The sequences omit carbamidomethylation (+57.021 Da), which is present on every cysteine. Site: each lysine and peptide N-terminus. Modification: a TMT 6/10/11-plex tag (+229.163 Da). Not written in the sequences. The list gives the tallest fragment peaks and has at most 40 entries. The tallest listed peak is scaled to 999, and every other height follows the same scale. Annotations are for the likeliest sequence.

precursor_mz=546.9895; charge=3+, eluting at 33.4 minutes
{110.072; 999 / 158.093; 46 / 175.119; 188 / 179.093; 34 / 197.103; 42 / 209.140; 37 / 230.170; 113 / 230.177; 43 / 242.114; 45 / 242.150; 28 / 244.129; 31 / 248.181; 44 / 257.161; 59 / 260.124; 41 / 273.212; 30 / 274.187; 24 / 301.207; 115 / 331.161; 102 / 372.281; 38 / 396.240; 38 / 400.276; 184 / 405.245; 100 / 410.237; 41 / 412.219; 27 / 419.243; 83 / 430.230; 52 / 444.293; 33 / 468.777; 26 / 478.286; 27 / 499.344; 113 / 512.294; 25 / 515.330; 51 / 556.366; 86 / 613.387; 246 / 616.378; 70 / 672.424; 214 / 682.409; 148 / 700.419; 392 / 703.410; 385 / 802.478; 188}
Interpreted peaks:
y(1)+ +R	175.119
y(2)+ +V	274.187
y(4)+ +AV	444.293
y(5)+ +A	515.330
y(6)+ +T	616.378
y(7)+ +S	703.410
y(8)+ +V	802.478
b(1)+ +A	301.207
b(2)+ +V	400.276
b(3)+ +V	499.344
b(4)+ +G	556.366
b(5)+ +G	613.387
b(6)+ +S	700.419
b(7)++ +H	419.243
b(8)++ +V	468.777
b(9)++ +S	512.294
y(1)-NH3+	158.093
y(2)-NH3+	257.161
b(6)-H2O+	682.409
b(7)-H2O++	410.237
a(1)+	273.212
a(2)+	372.281
a(6)+	672.424
internal-STA-H2O	242.114
internal-AAV	242.150
internal-TAA	244.129
internal-STA	260.124
internal-STAA	331.161
immonium H	110.072
cleaved tag	230.170
Top hit: AVVGGSHVSTAAVVR (99%)
Chemical formula: C68[13C]4H124N21[15N]O21 | Precursor error: +3.1 ppm | Intensity explained: 90% | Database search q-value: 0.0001 | Residues the ladder does not order: A12-V13

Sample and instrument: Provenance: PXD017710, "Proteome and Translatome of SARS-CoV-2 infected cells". The origin of the sample is Homo sapiens. The sample: run type: fraction series; material: cells; fraction: 8. The proteins underwent trypsin digestion. Instrument: Q Exactive HF, HCD.